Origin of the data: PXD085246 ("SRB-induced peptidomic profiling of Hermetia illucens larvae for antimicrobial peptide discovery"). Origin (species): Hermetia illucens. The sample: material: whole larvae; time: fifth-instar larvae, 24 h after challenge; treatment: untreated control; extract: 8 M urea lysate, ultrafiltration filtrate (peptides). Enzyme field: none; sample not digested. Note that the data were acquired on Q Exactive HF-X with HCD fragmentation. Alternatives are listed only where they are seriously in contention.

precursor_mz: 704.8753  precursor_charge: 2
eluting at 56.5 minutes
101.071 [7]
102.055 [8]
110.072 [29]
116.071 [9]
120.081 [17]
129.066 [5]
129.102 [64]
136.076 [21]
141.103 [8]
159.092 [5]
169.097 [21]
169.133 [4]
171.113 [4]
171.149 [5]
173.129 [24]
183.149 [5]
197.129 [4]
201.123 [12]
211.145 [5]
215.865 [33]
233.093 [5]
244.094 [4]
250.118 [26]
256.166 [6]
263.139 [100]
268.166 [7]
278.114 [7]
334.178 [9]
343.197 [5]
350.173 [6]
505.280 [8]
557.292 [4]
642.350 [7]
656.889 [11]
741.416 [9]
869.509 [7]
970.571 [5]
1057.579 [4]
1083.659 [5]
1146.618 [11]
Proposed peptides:
* NYKVDVDKLAPF	highly likely
PTMs: none; Calculated mass: 1407.7398 Da; Explained intensity: 39%; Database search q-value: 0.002; Source protein: H15 domain-containing protein (HERILL_LOCUS10017, A0A7R8YWY3); Location: 68-79
Peak labels: y2 = 263.139 | a2 = 250.118 | immonium Y = 136.076 | immonium F = 120.081 | b10 = 1146.618 | y3 = 334.178 | b4 = 505.280 | b2 = 278.114 | internal KVD = 343.197 | b9-H2O = 1057.579